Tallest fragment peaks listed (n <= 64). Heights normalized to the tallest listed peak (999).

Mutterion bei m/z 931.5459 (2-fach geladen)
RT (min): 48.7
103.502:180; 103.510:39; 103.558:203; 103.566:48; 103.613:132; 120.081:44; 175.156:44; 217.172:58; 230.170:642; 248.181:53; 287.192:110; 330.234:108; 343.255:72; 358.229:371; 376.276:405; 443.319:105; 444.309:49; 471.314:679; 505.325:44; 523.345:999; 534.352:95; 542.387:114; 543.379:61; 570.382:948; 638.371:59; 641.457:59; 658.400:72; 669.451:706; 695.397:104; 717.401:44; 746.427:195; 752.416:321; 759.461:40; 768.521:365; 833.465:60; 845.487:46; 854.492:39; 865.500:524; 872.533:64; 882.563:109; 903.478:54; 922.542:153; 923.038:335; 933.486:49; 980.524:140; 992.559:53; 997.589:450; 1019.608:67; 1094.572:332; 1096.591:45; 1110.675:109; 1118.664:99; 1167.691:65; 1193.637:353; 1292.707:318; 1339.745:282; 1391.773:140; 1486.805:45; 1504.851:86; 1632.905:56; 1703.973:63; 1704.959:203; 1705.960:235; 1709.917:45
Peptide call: [TMT6plex]-GALVVVNDLGGDFK[TMT6plex] (prob. 0.99)
Mods: a TMT 6/10/11-plex tag on the N-terminus and a TMT 6/10/11-plex tag on K14 | Chemical formula: C79[13C]8H142N18[15N]2O24 | Calculated mass: 1861.0715 Da | Mass error: +3.1 ppm | Share of listed intensity explained: 79% | Backbone bonds with an ion: 13 of 13 | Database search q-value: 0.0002 | From protein: Peroxisomal multifunctional enzyme type 2 (Hsd17b4, P97852) | Neutral mass: 1861.077 Da
Peak assignments: imm F = 120.081, cleaved tag = 230.170, b1 = 287.192, a2 = 330.234, b2 = 358.229, y1 = 376.276, a3 = 443.319, b3 = 471.314, y2 = 523.345, a4 = 542.387, b4 = 570.382, y3 = 638.371, a5 = 641.457, b5 = 669.451, y4 = 695.397, y5 = 752.416, b6 = 768.521, y6 = 865.500, b7 = 882.563, p-H2O^2 = 922.542, p-NH3^2 = 923.038, y7 = 980.524, b8 = 997.589, y8 = 1094.572, b9 = 1110.675, b10 = 1167.691, y9 = 1193.637, y10 = 1292.707, b12 = 1339.745, y11 = 1391.773, b13 = 1486.805, y12 = 1504.851

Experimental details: This one is from Rattus norvegicus. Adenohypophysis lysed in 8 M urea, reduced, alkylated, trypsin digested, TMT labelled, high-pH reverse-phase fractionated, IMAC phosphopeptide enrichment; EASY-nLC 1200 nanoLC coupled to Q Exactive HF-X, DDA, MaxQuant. Sample details: material: adenohypophysis; multiplexed conditions: negative control and GnRH (gonadorelin) treated. Proteolytic enzyme: trypsin. Fragmentation type: HCD.